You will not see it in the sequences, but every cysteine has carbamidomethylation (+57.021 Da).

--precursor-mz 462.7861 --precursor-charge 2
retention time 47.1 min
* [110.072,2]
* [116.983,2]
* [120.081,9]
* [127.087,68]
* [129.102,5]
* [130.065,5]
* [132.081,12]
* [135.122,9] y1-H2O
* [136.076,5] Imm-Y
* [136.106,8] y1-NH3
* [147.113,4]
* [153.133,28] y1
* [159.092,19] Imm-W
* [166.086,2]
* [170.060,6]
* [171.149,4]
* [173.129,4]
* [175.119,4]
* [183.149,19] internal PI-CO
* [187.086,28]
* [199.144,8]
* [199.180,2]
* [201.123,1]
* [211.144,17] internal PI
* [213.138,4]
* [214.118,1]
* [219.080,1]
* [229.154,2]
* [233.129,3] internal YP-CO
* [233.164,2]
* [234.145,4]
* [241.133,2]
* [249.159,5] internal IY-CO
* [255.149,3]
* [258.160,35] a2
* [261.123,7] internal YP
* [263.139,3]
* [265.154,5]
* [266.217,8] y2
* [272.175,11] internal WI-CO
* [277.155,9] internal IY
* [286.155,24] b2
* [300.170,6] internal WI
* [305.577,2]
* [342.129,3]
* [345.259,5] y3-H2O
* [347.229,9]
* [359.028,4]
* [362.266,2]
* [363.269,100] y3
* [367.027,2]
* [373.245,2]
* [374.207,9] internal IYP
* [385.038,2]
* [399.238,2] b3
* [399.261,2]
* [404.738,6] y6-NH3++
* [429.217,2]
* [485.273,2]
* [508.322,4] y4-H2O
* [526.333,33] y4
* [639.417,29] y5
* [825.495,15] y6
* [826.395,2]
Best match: VWIYPIK(+6.02) (confidence 99%)
Molecular formula: C42[13C]6H71N9O9; Calculated monoisotopic mass: 923.5576 Da; Precursor mass error: +0.0 ppm; Matched intensity: 65%; Bond coverage: 6 of 6; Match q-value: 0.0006; From protein: Mitochondrial amidoxime reducing component 2 (Mtarc2, Q922Q1); Protein's organism: Mus musculus; Neutral mass: 923.558 Da; Stretches of unproven order: none

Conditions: Taxon: Mus musculus. enzyme=trypsin. Fragmentation: HCD.